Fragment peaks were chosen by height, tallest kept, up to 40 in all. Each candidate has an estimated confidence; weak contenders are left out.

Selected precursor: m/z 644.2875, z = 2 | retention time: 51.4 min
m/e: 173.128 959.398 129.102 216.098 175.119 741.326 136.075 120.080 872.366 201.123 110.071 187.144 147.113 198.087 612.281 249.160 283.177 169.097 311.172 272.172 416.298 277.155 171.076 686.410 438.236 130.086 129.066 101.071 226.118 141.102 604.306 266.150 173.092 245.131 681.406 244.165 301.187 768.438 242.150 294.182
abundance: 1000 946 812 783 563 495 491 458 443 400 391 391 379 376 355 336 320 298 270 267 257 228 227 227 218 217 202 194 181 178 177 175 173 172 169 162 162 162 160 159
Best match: GASLSMQ[Deamidated]CAGSFK
Probability: 99%
Elemental formula: C53H86N14O19S2
Calculated monoisotopic mass: 1286.5635 Da
Precursor mass error: -2.4 ppm
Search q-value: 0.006
Measured neutral mass: 1286.560 Da
Residues whose order the peaks leave open: G1-A2, C8-A9, G10-S11
Explained peaks: 173.13 -> internal SL-CO, 959.40 -> y9+, 129.10 -> y1-H2O+, 216.10 -> b3+, 741.33 -> y7+, 120.08 -> Imm-F, 872.37 -> y8+, 201.12 -> internal SL, 147.11 -> y1+, 198.09 -> b3-H2O+, 612.28 -> y6+, 311.17 -> b4-H2O+, 277.16 -> y2-NH3+, 438.24 -> y4+, 130.09 -> y1-NH3+, 129.07 -> b2+, 101.07 -> a2+, 294.18 -> y2+

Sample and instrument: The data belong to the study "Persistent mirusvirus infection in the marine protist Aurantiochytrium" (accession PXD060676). The study asks whether two mirusvirus-like genomic elements in the marine protist Aurantiochytrium limacinum, an episome (AurliV-1) and a chromosomal integrant (AurliV-2), are expressed and produce virions. Proteomes of cells grown in standard medium and under starvation were compared by label-free DDA and DIA LC-MS/MS to detect and quantify viral proteins. enzyme=trypsin. Which instrument and fragmentation? Orbitrap Fusion Lumos and HCD.